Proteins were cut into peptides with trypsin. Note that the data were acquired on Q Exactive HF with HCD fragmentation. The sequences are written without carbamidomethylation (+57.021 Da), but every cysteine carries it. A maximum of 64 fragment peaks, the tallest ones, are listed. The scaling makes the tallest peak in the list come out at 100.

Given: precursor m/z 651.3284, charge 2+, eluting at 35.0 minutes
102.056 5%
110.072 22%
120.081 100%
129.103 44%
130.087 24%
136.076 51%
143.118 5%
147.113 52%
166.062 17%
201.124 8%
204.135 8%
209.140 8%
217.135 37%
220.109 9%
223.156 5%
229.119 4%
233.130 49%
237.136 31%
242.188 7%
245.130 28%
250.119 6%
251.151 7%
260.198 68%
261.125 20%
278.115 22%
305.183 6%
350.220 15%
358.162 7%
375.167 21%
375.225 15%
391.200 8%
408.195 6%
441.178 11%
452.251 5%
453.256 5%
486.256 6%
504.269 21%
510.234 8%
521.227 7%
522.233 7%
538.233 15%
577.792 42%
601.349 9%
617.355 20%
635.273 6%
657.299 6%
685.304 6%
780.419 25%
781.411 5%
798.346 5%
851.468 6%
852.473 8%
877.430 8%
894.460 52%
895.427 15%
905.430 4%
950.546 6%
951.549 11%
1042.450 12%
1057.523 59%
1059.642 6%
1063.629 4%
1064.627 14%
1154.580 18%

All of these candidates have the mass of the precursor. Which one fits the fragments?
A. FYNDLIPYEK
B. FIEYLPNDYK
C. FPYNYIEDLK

C (FPYNYIEDLK).

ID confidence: secure, 99%
Matched peaks: y(1) at 147.113, y(2) at 260.198, y(3) at 375.225, y(4) at 504.269, y(5) at 617.355, y(6) at 780.419, y(7) at 894.460, y(8) at 1057.523, y(9) at 1154.580, y(9)^2+ at 577.792, b(2) at 245.130, b(3) at 408.195, b(4) at 522.233, b(5) at 685.304, b(8) at 1042.450, y(1)-H2O at 129.103, y(1)-NH3 at 130.087, y(2)-H2O at 242.188, y(4)-H2O at 486.256, y(7)-NH3 at 877.430, a(2) at 217.135, internal DL-CO at 201.124, internal DL at 229.119, internal PY-CO at 233.130, internal YN-CO at 250.119, internal PY at 261.125, internal YN at 278.115, internal IED at 358.162, internal PYN at 375.167, internal NYI at 391.200, internal YNY at 441.178, internal YIED at 521.227, internal PYNY at 538.233, Imm-E at 102.056, Imm-F at 120.081, Imm-Y at 136.076